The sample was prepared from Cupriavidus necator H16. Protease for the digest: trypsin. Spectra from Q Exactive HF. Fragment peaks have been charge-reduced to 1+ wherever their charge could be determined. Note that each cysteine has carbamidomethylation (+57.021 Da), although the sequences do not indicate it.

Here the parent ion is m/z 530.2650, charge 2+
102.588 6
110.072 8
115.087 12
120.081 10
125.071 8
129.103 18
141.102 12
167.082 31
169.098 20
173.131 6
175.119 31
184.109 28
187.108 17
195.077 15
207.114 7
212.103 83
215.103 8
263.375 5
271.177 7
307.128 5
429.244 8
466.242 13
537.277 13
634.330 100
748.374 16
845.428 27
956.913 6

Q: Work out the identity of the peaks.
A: 120.081 F immonium, 141.102 internal-PA-CO, 169.098 internal-PA, 175.119 y1, 184.109 internal-PN-CO, 187.108 a2, 212.103 internal-PN, 215.103 b2, 466.242 y4, 537.277 y5, 634.330 y6, 748.374 y7, 845.428 y8

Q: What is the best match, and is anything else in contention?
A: VDPNPAGFSR, 0.99

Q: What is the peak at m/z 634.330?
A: Ion y6 is the peak at m/z 634.330: the last 6 residues (PAGFSR), charge 1+.

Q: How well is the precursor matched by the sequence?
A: Computed m/z 530.2645, giving +0.9 ppm error.